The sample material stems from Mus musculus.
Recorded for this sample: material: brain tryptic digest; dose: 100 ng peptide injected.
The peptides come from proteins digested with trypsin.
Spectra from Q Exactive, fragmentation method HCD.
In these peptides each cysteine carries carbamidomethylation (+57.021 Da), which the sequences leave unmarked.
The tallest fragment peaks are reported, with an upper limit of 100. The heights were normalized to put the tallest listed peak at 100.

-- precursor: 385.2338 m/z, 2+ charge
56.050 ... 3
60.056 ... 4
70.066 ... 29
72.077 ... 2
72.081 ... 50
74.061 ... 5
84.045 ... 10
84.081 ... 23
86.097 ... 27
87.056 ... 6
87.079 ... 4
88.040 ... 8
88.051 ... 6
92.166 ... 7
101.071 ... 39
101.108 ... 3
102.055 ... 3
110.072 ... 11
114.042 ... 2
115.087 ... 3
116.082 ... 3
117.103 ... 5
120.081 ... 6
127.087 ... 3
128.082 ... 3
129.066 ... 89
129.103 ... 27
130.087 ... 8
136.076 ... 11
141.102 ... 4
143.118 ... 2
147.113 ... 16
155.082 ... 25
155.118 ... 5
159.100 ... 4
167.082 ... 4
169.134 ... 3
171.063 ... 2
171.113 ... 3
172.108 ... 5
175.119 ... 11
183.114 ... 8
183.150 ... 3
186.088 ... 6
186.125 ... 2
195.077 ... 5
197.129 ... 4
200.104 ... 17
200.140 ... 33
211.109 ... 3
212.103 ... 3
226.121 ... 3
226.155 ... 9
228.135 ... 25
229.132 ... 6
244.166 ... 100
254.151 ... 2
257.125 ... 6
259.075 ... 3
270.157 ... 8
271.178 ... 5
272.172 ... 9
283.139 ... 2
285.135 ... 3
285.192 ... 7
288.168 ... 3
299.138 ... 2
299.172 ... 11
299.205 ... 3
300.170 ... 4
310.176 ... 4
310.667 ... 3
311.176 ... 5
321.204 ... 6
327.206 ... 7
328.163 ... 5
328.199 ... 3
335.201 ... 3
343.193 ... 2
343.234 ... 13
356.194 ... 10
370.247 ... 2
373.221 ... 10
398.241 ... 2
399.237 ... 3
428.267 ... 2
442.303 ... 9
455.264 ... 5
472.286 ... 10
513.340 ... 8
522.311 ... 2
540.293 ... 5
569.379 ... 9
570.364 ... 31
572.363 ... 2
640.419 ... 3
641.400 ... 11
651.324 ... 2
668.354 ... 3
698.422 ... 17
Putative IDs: {"AGAGAVVPK": "99%"}
Elemental formula: C34H60N10O10; Mass error: +4.7 ppm; Matched intensity: 60%; Backbone bonds with an ion: 8 of 8; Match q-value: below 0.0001; Protein's organism: Mus musculus; Observed mass: 768.453 Da; Residues whose order the peaks leave open: none
Marked peaks: 147.113 y1 | 244.166 y2 | 343.234 y3 | 442.303 y4 | 513.340 y5 | 570.364 y6 | 641.400 y7 | 321.204 y7^2 | 698.422 y8 | 129.066 b2 | 200.104 b3 | 257.125 b4 | 328.163 b5 | 129.103 y1-H2O | 130.087 y1-NH3 | 226.155 y2-H2O | 101.071 a2 | 172.108 a3 | 229.132 a4 | 143.118 int. AV-CO | 169.134 int. VP-CO | 171.113 int. AV | 186.088 int. GAG | 197.129 int. VP | 228.135 int. GAV | 299.172 int. AGAV | 327.206 int. GAVV | 70.066 P immonium | 72.081 V immonium | 84.081 K-NH3 immonium | 101.108 K immonium